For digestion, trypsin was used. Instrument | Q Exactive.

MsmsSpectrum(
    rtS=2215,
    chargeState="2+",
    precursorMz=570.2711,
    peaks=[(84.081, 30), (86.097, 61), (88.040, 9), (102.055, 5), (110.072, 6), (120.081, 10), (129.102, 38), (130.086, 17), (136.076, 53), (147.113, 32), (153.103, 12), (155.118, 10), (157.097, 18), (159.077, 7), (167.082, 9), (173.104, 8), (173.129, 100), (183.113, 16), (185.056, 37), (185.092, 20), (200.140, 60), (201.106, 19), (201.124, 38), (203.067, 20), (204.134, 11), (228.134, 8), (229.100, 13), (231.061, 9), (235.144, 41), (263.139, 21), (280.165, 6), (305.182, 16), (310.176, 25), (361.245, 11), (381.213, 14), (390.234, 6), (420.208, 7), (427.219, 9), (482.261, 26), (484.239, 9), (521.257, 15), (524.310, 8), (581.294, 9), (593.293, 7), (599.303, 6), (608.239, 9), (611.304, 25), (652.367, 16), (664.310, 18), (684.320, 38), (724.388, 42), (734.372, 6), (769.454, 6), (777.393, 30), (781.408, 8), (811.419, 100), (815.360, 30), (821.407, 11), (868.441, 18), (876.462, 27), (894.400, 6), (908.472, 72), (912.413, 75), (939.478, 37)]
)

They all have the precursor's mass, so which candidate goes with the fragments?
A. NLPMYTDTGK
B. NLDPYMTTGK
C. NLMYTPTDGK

Final answer: A, NLPMYTDTGK. The number of matched b and y ions is 9 for A, 5 for B and 5 for C.

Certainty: strong, 90%
Identified fragments: 84.081 (Imm-K-NH3), 86.097 (Imm-L/I), 88.040 (Imm-D), 129.102 (y1-H2O), 130.086 (y1-NH3), 136.076 (Imm-Y), 147.113 (y1), 200.140 (a2), 204.134 (y2), 228.134 (b2), 305.182 (y3), 420.208 (y4), 521.257 (y5), 608.239 (PMYTD internal), 684.320 (y6), 815.360 (y7), 894.400 (y8-H2O), 912.413 (y8)
Probably mixed in: SIASEGAYTLK, 2+, precursor 570.30. Ions: 201.124 (b2), 361.245 (y3), 524.310 (y4), 652.367 (y6), 781.408 (y7), 868.441 (y8), 939.478 (y9)